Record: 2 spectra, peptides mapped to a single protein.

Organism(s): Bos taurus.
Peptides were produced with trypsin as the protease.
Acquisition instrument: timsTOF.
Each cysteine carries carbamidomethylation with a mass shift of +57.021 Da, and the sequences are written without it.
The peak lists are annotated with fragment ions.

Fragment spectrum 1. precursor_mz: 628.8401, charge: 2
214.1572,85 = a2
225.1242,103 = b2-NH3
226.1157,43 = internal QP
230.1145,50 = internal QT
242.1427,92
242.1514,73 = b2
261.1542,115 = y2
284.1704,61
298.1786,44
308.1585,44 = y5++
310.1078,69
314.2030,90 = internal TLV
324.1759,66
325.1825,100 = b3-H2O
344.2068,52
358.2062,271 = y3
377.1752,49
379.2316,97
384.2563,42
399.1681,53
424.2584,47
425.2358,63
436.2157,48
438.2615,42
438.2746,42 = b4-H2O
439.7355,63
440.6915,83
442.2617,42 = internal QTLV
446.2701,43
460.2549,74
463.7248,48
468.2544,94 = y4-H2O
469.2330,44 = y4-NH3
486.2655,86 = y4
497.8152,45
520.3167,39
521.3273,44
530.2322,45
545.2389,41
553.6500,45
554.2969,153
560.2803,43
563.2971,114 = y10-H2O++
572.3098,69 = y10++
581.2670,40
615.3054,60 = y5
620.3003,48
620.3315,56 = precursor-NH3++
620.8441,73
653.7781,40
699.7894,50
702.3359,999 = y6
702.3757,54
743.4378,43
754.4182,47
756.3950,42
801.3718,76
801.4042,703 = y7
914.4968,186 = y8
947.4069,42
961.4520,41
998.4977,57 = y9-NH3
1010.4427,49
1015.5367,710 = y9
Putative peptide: LQTLVSEQPNK (prob. 99%)

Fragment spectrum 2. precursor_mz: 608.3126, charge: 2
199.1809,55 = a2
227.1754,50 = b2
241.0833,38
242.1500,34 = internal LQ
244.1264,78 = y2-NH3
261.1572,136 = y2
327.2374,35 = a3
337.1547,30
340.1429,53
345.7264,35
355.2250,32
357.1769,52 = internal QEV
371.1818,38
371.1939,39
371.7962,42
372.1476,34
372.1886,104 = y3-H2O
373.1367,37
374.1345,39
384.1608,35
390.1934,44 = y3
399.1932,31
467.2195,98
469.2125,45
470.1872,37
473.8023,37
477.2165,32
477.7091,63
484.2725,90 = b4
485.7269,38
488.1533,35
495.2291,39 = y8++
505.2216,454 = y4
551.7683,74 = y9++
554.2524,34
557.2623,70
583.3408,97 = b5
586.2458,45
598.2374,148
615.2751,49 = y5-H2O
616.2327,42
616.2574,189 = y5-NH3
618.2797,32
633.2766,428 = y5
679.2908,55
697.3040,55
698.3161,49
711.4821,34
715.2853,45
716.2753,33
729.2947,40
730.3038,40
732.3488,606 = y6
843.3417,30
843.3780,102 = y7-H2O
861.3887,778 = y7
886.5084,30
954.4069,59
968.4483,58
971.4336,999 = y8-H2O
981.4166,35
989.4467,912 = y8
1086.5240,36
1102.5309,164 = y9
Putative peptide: LLQEVQDENK (prob. 99%)

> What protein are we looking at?
Kinectin 1 (KTN1, A0AAA9SFW6).

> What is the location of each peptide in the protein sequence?
LQTLVSEQPNK (717-727), LLQEVQDENK (962-971).

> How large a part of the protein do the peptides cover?
21 of 1357 residues; coverage 2%.